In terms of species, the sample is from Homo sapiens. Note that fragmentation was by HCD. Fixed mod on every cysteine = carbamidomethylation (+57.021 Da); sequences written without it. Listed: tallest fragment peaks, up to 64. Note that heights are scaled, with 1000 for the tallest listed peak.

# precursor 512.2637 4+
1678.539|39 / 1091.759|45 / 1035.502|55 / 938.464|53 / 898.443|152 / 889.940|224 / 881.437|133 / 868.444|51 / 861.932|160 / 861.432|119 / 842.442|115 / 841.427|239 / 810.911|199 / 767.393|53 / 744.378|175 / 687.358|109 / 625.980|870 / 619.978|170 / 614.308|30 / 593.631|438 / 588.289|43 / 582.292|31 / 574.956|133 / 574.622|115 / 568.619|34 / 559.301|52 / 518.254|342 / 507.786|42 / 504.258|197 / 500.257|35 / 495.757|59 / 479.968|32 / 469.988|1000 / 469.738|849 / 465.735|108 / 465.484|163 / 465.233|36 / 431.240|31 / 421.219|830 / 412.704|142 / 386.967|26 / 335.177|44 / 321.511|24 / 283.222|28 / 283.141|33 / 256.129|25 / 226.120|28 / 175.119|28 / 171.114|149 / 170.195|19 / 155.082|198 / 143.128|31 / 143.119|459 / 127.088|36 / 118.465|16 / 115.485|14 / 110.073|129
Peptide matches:
  AVPGTSSSRPQHPGQQQQR (99%)
Modifications: none | Molecular formula: C83H136N32O29 | Error: +5.2 ppm | Share of listed intensity explained: 78% | Bond coverage: 11 of 18 | Taxon: Homo sapiens | Order taken from the database: A1-V2, S7-H12
Assigned peaks:
| m/z | ion |
|---|---|
| 175.119 | y_1 |
| 431.240 | y_3 |
| 559.301 | y_4 |
| 687.358 | y_5 |
| 744.378 | y_6 |
| 841.427 | y_7 |
| 421.219 | y_7 2+ |
| 767.393 | y_13 2+ |
| 810.911 | y_14 2+ |
| 861.432 | y_15 2+ |
| 574.622 | y_15 3+ |
| 889.940 | y_16 2+ |
| 593.631 | y_16 3+ |
| 938.464 | y_17 2+ |
| 625.980 | y_17 3+ |
| 469.738 | y_17 4+ |
| 171.114 | b_2 |
| 412.704 | y_7-NH3 2+ |
| 881.437 | y_16-NH3 2+ |
| 582.292 | b_7-H2O |
| 143.119 | a_2 |
| 127.088 | PG-CO internal |
| 155.082 | PG internal |
| 226.120 | PQ internal |
| 256.129 | PGT internal |
| 283.141 | PGQ internal |
| 110.073 | immonium H |
| 469.988 | y_17 4+ iso1 |
| 574.956 | y_15 3+ iso1 |
| 861.932 | y_15 2+ iso1 |